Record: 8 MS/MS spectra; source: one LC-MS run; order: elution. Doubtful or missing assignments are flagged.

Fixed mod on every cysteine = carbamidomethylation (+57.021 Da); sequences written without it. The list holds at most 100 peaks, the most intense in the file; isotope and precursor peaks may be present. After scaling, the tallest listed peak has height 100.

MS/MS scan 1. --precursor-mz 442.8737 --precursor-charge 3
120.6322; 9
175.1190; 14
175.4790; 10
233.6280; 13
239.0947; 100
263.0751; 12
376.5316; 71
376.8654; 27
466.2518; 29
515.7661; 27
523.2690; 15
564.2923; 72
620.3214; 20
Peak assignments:
175.1190	y1
466.2518	y4
233.6280	y4^2
523.2690	y5
620.3214	y6
515.7661	y10-H3PO4^2
564.2923	y11-H3PO4^2
Matches:
  TPGRQS[Phospho]PGPGHR - 0.99
Protein match: Axin-1 (AXIN1, O15169) | Residues: 481-492 | Species: Homo sapiens | Residues whose order the peaks leave open: T1-S6, P9-H11

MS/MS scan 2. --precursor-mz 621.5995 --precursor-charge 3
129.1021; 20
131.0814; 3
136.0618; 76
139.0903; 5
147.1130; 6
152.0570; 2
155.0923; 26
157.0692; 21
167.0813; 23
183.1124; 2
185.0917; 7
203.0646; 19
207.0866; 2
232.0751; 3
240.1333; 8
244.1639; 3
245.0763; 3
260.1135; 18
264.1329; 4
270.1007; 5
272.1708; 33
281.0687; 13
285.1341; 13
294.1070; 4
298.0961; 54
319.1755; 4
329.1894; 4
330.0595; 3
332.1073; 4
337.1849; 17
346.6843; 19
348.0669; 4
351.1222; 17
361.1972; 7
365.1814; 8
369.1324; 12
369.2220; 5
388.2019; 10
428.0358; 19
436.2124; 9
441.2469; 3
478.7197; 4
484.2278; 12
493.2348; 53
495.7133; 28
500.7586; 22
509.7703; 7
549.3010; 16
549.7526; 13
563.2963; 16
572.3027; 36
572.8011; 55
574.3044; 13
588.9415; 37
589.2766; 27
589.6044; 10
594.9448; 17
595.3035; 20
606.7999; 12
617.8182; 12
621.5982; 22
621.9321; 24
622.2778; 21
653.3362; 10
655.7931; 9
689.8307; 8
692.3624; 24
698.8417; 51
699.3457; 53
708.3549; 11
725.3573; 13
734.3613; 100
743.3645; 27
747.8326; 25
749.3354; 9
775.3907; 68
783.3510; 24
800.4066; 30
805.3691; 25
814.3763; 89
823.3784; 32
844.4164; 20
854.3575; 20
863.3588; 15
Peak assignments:
436.2124	y4
549.3010	y5
775.3907	y7
388.2019	y7^2
549.7526	y9^2
655.7931	y11^2
747.8326	y13^2
783.3510	y14^2
863.3588	y15^2
298.0961	b2
369.1324	b3
844.4164	y8-H3PO4
500.7586	y9-H3PO4^2
606.7999	y11-H3PO4^2
698.8417	y13-H3PO4^2
734.3613	y14-H3PO4^2
814.3763	y15-H3PO4^2
854.3575	y15-H2O^2
351.1222	b3-H2O
495.7133	b9-H3PO4^2
270.1007	a2
588.9415	p-H3PO4^3
621.5982	p^3
167.0813	int(PS-H2O)
185.0917	int(PS)
232.0751	int(CA)
589.2766	p-H3PO4^3 M+1
621.9321	p^3 M+1
699.3457	y13-H3PO4^2 M+1
Matches:
  HCAPSPDRS[Phospho]PELSSSR - 0.99
Protein match: RNA-binding protein 15 (RBM15, Q96T37) | Residues: 666-681 | Species: Homo sapiens | Residues whose order the peaks leave open: P4-S5, P6-D7, R8-S9, P10-E11, S13-R16

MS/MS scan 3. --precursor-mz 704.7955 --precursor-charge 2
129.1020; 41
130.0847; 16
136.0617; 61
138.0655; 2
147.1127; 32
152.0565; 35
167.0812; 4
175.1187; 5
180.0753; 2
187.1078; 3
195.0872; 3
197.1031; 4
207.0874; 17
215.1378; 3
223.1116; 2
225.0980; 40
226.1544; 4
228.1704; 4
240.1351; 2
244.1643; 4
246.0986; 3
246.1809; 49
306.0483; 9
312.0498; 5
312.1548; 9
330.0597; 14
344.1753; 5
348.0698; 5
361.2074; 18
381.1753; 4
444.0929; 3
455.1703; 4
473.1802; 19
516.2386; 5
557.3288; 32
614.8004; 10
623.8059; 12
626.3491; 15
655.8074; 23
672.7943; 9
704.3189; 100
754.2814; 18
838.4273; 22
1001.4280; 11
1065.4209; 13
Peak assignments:
147.1127	y1
246.1809	y2
361.2074	y3
557.3288	y5
225.0980	b2
473.1802	b4
129.1020	y1-H2O
130.0847	y1-NH3
228.1704	y2-H2O
626.3491	y6-H3PO4
838.4273	y8-H3PO4
207.0874	b2-H2O
455.1703	b4-H2O
754.2814	b7-H3PO4
1065.4209	b10-H3PO4
197.1031	a2
655.8074	p-H3PO4^2
672.7943	p-CH4SO^2
312.1548	int(PVD)
Matches:
  HSTM[Oxidation]PDS[Phospho]PVDVK - 0.99
Protein match: Protein CBFA2T1 (RUNX1T1, Q06455) | Residues: 35-46 | Species: Homo sapiens | Residues whose order the peaks leave open: H1-S2, T3-M4, P5-S7, P8-V9

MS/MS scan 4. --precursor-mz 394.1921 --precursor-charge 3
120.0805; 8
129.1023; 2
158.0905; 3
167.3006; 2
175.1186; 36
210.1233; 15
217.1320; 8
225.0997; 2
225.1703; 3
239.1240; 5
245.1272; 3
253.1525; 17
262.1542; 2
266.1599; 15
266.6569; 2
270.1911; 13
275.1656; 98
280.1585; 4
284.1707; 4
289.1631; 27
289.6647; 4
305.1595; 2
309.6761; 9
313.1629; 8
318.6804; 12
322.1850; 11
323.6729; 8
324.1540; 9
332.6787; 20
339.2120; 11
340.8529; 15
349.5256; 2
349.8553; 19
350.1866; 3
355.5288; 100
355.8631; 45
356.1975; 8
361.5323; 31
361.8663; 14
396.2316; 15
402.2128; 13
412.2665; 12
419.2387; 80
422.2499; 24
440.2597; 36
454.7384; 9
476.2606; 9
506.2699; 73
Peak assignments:
175.1186	y1
322.1850	y2
419.2387	y3
210.1233	y3^2
506.2699	y4
270.1911	b2
158.0905	y1-NH3
305.1595	y2-NH3
402.2128	y3-NH3
245.1272	y4-NH3^2
313.1629	y5-H2O^2
339.2120	b3-H3PO4
440.2597	b4-H3PO4
289.1631	b5-H3PO4^2
332.6787	b6-H3PO4^2
454.7384	b8-H3PO4^2
361.5323	p-H3PO4^3
120.0805	imm F
289.6647	b5-H3PO4^2 M+1
361.8663	p-H3PO4^3 M+1
Matches:
  RLS[Phospho]THSPFR - 0.65
  RLST[Phospho]HSPFR - 0.30
Protein match: Protein 4.1 (EPB41, P11171) | Residues: 707-715 | Species: Homo sapiens

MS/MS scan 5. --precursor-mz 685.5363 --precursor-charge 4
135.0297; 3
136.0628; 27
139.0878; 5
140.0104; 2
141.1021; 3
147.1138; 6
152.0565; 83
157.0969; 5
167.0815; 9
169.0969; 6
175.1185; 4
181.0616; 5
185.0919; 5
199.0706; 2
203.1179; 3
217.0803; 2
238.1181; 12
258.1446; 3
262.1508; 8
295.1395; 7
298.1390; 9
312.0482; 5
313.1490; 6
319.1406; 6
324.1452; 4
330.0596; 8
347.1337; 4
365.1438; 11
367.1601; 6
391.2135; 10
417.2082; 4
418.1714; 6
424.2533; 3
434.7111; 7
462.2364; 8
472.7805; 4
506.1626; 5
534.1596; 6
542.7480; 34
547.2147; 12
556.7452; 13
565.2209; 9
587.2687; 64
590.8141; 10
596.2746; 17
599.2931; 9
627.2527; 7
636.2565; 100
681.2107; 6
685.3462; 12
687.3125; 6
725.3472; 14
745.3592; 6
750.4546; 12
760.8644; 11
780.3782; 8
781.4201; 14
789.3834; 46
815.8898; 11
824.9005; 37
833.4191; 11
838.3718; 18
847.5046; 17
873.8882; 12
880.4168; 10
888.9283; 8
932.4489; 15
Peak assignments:
147.1138	y1
462.2364	y3
599.2931	y4
833.4191	y6
417.2082	y6^2
838.3718	y13^2
873.8882	y14^2
217.0803	b2
681.2107	b6
258.1446	y2-H2O
725.3472	y11-H3PO4^2
760.8644	y12-H3PO4^2
789.3834	y13-H3PO4^2
824.9005	y14-H3PO4^2
888.9283	y15-H3PO4^2
932.4489	y16-H3PO4^2
199.0706	b2-H2O
534.1596	b5-H2O
295.1395	int(PSQ-H2O)
298.1390	int(PAE)
313.1490	int(PSQ)
Matches:
  ESS[Phospho]PAEPSQAGAYDRLS[Phospho]PHHWEK - 0.90
  ES[Phospho]SPAEPSQAGAYDRLS[Phospho]PHHWEK - 0.05
Protein match: Zinc finger protein 174 (ZNF174, Q15697) | Residues: 172-194 | Species: Homo sapiens | Residues whose order the peaks leave open: E1-S2, S3-E6, P7-Q9, G11-S17, P18-H19, W21-E22

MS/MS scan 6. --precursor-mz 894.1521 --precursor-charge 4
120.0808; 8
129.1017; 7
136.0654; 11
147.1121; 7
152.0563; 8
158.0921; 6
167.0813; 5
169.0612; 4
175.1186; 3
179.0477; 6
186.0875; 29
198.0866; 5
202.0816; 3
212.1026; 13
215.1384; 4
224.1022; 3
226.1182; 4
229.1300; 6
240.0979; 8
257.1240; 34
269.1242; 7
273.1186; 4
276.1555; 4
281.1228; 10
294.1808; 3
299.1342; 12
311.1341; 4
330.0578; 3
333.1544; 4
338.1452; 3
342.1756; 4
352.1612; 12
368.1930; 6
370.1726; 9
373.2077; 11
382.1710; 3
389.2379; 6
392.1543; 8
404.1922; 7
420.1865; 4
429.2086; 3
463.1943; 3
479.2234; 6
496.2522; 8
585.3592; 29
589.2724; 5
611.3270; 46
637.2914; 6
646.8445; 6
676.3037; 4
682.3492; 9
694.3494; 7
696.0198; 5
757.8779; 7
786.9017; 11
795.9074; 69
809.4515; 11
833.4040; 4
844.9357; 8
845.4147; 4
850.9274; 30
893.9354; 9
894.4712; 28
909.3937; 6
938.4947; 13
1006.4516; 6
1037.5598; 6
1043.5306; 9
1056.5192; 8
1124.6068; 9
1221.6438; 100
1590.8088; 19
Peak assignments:
147.1121	y1
276.1555	y2
389.2379	y3
585.3592	y5
809.4515	y7
938.4947	y8
1037.5598	y9
1221.6438	y11
611.3270	y11^2
646.8445	y12^2
1590.8088	y15
795.9074	y15^2
1043.5306	y20^2
696.0198	y20^3
186.0875	b2
257.1240	b3
404.1922	b4
589.2724	b6
676.3037	b7
129.1017	y1-H2O
786.9017	y15-H2O^2
850.9274	y16-H2O^2
169.0612	b2-NH3
240.0979	b3-NH3
158.0921	a2
229.1300	a3
202.0816	int(SN)
212.1026	int(PN)
226.1182	int(QP)
269.1242	int(PGN)
273.1186	int(GQS)
281.1228	int(PNS-H2O)
299.1342	int(PNS)
333.1544	int(FGQ)
342.1756	int(NVQ)
368.1930	int(PGNV)
370.1726	int(PNSA)
420.1865	int(FGQS)
496.2522	int(PGNVQ)
637.2914	int(PSVESH)
120.0808	imm F
Matches:
  NAAFGQSGGAGSDSNS[Phospho]PGNVQPNSAPSVESHPVLEK - 0.65
  NAAFGQSGGAGSDS[Phospho]NSPGNVQPNSAPSVESHPVLEK - 0.10
  NAAFGQSGGAGS[Phospho]DSNSPGNVQPNSAPSVESHPVLEK - 0.10
Protein match: YTH domain-containing family protein 1 (YTHDF1, Q9BYJ9) | Residues: 335-370 | Species: Homo sapiens

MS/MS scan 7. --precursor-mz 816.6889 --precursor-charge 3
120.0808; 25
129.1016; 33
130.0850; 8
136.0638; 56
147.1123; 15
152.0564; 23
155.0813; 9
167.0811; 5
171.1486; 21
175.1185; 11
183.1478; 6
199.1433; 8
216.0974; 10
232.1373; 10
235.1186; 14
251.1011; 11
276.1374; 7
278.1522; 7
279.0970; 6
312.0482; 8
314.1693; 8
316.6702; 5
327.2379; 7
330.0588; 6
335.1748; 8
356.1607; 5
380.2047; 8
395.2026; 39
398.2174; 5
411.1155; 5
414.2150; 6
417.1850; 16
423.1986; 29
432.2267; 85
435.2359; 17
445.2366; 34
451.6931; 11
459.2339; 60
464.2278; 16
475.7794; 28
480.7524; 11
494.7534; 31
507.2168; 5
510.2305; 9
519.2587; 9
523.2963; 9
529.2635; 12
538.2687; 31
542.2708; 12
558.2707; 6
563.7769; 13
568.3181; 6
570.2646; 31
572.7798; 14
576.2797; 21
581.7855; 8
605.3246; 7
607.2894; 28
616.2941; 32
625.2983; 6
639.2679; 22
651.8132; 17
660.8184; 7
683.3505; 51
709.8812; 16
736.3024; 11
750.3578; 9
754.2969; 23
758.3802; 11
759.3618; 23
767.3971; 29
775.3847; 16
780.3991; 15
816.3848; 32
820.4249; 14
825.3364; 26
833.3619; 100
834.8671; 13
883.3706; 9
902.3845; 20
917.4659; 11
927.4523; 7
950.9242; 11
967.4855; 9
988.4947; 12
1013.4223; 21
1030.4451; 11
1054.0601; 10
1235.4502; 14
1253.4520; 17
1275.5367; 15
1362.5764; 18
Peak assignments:
147.1123	y1
278.1522	y2
335.1748	y3
432.2267	y4
519.2587	y5
576.2797	y6
736.3024	y7
833.3619	y8
417.1850	y8^2
1013.4223	y19^2
423.1986	b4
570.2646	b5
683.3505	b6
780.3991	b7
917.4659	b8
459.2339	b8^2
988.4947	b9
494.7534	b9^2
538.2687	b10^2
581.7855	b11^2
625.2983	b12^2
660.8184	b13^2
129.1016	y1-H2O
130.0850	y1-NH3
414.2150	y4-H2O
558.2707	y6-H2O
902.3845	y9-H3PO4
451.6931	y9-H3PO4^2
1030.4451	y10-H3PO4
1275.5367	y13-H3PO4
1362.5764	y14-H3PO4
529.2635	b10-H2O^2
572.7798	b11-H2O^2
616.2941	b12-H2O^2
651.8132	b13-H2O^2
759.3618	b15-H3PO4^2
395.2026	a4
542.2708	a5
155.0813	int(PG)
235.1186	int(PH)
398.2174	int(LHF)
120.0808	imm F
Matches:
  DGLHFLPHASSSAQS[Phospho]PCGSPGMK - 0.98
Protein match: Girdin (CCDC88A, Q3V6T2) | Residues: 219-241 | Species: Homo sapiens | Residues whose order the peaks leave open: D1-H4, Q14-S15

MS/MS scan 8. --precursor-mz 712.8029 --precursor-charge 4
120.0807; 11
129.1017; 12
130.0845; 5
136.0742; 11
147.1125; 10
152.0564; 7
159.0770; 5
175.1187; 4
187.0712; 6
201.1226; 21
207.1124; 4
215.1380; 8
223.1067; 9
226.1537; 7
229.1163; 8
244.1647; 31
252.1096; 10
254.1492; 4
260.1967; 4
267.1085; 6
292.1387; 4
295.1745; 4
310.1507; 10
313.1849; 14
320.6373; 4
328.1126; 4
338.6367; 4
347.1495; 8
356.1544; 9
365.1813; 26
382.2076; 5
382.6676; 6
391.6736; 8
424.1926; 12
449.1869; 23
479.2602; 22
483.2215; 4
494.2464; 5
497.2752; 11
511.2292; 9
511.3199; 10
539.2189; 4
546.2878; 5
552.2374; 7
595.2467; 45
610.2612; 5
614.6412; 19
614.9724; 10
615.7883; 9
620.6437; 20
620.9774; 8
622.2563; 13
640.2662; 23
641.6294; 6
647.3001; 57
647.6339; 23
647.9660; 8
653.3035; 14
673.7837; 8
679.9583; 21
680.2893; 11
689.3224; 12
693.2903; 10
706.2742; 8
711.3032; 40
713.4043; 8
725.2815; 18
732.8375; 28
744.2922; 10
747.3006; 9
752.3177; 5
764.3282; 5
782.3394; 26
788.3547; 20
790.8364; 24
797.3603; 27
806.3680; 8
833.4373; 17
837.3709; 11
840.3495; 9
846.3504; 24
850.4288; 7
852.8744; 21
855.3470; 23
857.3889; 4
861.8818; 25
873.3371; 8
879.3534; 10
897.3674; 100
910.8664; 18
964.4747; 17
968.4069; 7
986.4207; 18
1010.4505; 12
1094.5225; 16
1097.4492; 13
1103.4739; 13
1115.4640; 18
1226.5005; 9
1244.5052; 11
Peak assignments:
147.1125	y1
244.1647	y2
595.2467	y5
837.3709	y7
1103.4739	y9
552.2374	y9^2
673.7837	y11^2
790.8364	y13^2
855.3470	y14^2
310.1507	b3
424.1926	b4
511.2292	b5
640.2662	b6
320.6373	b6^2
356.1544	b7^2
782.3394	b8
391.6736	b8^2
897.3674	b9
449.1869	b9^2
1010.4505	b10
129.1017	y1-H2O
130.0845	y1-NH3
226.1537	y2-H2O
313.1849	y3-H3PO4
497.2752	y5-H3PO4
706.2742	y6-H2O
806.3680	y14-H3PO4^2
846.3504	y14-H2O^2
910.8664	y15-H2O^2
292.1387	b3-H2O
622.2563	b6-H2O
693.2903	b7-H2O
347.1495	b7-H2O^2
764.3282	b8-H2O
382.6676	b8-H2O^2
879.3534	b9-H2O
159.0770	int(AD-CO)
187.0712	int(AD)
201.1226	int(DL-CO)
229.1163	int(DL)
252.1096	int(HN)
267.1085	int(EH)
120.0807	imm F
Matches:
  TAHNSEAADLEESFNEHELEPSS[Phospho]PK - 0.95
Protein match: Isoform 2 of PHD finger protein 6 (PHF6, Q8IWS0-2) | Residues: 134-158 | Species: Homo sapiens | Residues whose order the peaks leave open: T1-H3, S13-F14, N15-E16, H17-E18, L19-E20, P21-S23

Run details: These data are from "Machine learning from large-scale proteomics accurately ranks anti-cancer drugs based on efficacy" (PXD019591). Sample from Homo sapiens. Sample details: material: cancer cell line. Cleavage enzyme: trypsin. MS/MS acquired on Q Exactive Plus.